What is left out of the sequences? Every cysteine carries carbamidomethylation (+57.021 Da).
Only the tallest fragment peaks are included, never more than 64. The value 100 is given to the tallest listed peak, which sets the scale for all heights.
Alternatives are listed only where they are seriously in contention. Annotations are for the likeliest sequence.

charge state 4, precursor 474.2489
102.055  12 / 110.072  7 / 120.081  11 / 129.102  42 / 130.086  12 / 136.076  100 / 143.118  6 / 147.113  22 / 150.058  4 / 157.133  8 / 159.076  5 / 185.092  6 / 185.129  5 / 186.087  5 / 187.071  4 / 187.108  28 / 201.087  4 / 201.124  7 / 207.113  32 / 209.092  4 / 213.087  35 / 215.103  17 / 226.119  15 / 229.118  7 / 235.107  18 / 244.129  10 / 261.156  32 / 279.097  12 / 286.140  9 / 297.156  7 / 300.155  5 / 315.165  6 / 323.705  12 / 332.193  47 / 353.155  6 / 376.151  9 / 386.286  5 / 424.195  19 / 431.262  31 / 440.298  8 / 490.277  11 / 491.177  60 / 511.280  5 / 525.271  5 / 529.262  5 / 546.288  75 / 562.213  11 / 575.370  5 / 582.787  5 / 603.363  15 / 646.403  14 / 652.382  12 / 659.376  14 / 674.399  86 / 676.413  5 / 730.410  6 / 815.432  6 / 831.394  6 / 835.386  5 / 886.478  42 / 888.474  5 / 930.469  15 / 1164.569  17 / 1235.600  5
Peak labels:
  147.113 y1 +K
  261.156 y2 +N
  332.193 y3 +A
  431.262 y4 +V
  546.288 y5 +D
  659.376 y6 +L
  730.410 y7 +A
  235.107 b2 +AY
  490.277 b4 +VR
  603.363 b5 +L
  674.399 b6 +A
  886.478 b8 +PD
  525.271 b9^2 +Y
  1164.569 b10 +D
  582.787 b10^2
  1235.600 b11 +A
  129.102 y1-H2O
  130.086 y1-NH3
  244.129 y2-NH3
  315.165 y3-NH3
  529.262 y5-NH3
  207.113 a2
  575.370 a5
  646.403 a6
  157.133 int(LA-CO)
  159.076 int(DA-CO)
  185.092 int(PD-CO)
  185.129 int(LA)
  186.087 int(AN)
  187.071 int(DA)
  187.108 int(DV-CO)
  201.124 int(LD-CO)
  213.087 int(PD)
  215.103 int(DV)
  229.118 int(LD)
  279.097 int(DY)
  286.140 int(DVA)
  300.155 int(DAL)
  376.151 int(PDY)
  440.298 int(VRLA)
  491.177 int(PDYD)
  562.213 int(PDYDA)
  136.076 Imm-Y
Best match: AYVRLAPDYDALDVANK (confidence 99%)
Molecular formula: C85H132N22O27
Calculated monoisotopic mass: 1892.9632 Da
Precursor error: +1.7 ppm
Explained intensity: 84%
Bond coverage: 13 of 16
Species: Homo sapiens
Precursor neutral mass: 1892.966 Da

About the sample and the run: The sample was prepared from Homo sapiens. Proteins were proteolysed with trypsin. Fragmentation | HCD.